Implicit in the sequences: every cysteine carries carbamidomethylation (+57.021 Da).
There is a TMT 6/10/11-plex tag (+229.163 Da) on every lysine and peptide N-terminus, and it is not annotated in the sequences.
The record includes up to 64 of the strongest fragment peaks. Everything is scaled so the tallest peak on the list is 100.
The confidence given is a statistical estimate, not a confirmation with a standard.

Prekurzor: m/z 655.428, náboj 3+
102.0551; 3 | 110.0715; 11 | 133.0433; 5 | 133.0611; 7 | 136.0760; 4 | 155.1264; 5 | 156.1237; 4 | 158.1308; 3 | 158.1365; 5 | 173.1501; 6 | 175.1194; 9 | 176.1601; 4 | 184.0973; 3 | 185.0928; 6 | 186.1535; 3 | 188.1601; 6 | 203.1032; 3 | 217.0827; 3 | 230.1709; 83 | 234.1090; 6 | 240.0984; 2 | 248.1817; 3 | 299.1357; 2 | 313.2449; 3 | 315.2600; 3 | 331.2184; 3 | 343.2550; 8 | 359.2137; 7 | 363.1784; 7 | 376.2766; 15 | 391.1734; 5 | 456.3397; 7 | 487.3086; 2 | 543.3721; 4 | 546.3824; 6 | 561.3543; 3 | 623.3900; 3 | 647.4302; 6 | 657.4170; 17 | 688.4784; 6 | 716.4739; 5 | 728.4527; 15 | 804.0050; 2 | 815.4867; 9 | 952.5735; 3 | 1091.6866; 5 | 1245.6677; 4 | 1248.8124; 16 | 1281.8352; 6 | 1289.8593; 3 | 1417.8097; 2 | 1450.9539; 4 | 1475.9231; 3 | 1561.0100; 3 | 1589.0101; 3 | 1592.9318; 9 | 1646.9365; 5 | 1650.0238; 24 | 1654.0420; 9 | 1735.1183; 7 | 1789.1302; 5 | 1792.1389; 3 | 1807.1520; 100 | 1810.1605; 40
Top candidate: EKPFKTGLK (90%)
Theoretical neutral mass: 1963.2642 Da
Intensity explained: 27%
Bonds covered: 6 of 8
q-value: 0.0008
Species: Homo sapiens
Neutral mass: 1963.262 Da
Explained peaks: 376.2766 (y1), 546.3824 (y3), 647.4302 (y4), 1248.8124 (y7), 359.2137 (b1), 716.4739 (b2), 1475.9231 (b7), 1589.0101 (b8), 331.2184 (a1), 688.4784 (a2), 1561.0100 (a8), 102.0551 (E immonium), 230.1709 (tag ion)

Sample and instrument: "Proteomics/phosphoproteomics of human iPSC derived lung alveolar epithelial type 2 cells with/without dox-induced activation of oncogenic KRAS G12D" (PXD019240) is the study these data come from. The specimen is from Homo sapiens. The sample: strain: iPSC line with NKX2-1 GFP and SFTPC tdTomato reporters; material: iPSC-derived alveolar epithelial type 2 cells; genotype: doxycycline-inducible KRAS G12D in AAVS1; extract: whole proteome; tmt mix: doxycycline vs vehicle. The protein sample was treated with trypsin for digestion. The experiment used Q Exactive HF-X as its mass spectrometer. Fragments with a clear isotope pattern were recalculated as singly charged ions.